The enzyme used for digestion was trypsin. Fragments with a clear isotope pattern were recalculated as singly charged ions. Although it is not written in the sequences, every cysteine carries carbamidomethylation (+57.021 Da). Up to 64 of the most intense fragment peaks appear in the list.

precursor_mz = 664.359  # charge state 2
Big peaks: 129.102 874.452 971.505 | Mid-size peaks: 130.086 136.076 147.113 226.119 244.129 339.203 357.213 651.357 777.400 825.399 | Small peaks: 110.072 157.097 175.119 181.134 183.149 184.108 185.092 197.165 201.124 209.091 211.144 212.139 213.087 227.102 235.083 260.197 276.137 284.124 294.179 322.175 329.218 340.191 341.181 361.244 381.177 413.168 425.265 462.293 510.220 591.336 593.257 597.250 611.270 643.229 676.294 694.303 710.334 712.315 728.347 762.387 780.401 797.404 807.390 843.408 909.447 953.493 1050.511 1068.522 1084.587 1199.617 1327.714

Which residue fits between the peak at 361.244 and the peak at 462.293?
The spacing comes out at 101.049. That corresponds to threonine (T), residue mass 101.048.

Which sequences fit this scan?
  KDLPPGEETTIK [confident]

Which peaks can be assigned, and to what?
{"129.102": "y1-H2O", "130.086": "y1-NH3", "147.113": "y1", "183.149": "int. LP-CO", "211.144": "int. LP", "226.119": "b2-H2O", "227.102": "b2-NH3", "244.129": "b2", "260.197": "y2", "284.124": "int. PGE", "329.218": "a3", "339.203": "b3-H2O", "340.191": "b3-NH3", "357.213": "b3", "361.244": "y3", "381.177": "int. PPGE", "413.168": "int. PGEE", "462.293": "y4", "510.220": "int. PPGEE", "591.336": "y5", "611.270": "int. PPGEET", "777.400": "y7", "874.452": "y8", "953.493": "y9-H2O", "971.505": "y9", "1050.511": "b10-H2O", "1068.522": "b10", "1084.587": "y10", "1199.617": "y11", "1327.714": "precursor"}

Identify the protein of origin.
Eukaryotic translation initiation factor 3 subunit C (LOC118274724, A0A2H1V5U3, Spodoptera frugiperda), residues 499 to 510.

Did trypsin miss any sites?
The chain stayed uncut after K1, which makes 1.

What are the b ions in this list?
b2, b3 and b10.

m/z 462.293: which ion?
mz=462.293; ion=y4; description=the last 4 residues (TTIK), charge 1+